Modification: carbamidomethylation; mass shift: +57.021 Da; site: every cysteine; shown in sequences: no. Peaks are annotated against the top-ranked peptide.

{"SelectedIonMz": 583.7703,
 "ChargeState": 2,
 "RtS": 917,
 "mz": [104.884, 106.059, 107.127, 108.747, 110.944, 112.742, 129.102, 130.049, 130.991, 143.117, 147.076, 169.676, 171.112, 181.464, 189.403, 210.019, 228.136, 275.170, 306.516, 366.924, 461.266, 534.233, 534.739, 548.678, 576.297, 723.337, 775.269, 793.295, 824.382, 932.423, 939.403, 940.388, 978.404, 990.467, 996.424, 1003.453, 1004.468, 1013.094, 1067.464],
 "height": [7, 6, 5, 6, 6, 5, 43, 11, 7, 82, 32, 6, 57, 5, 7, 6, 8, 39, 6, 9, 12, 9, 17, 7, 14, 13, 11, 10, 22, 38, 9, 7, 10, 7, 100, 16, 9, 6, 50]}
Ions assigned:
mz,ion
130.049,y(1)-NH3
143.117,a(2)
147.076,y(1)
171.112,b(2)
228.136,b(3)
275.170,y(2)
461.266,y(4)
534.233,y(10)++
576.297,y(5)
723.337,y(6)
793.295,b(8)
824.382,y(7)
932.423,y(9)-CH4SO
939.403,y(8)
978.404,y(9)-H2O
996.424,y(9)
1067.464,y(10)
Hits:
* VAGDTM(ox)DSVKQ (99%)
Formula: C46H79N13O20S | Calculated mass: 1165.5285 Da | Bonds covered: 10 of 10 | Organism: Homo sapiens | Order not fixed by the main ion series: none

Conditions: Species sampled: Homo sapiens. Ion dissociation was performed by HCD.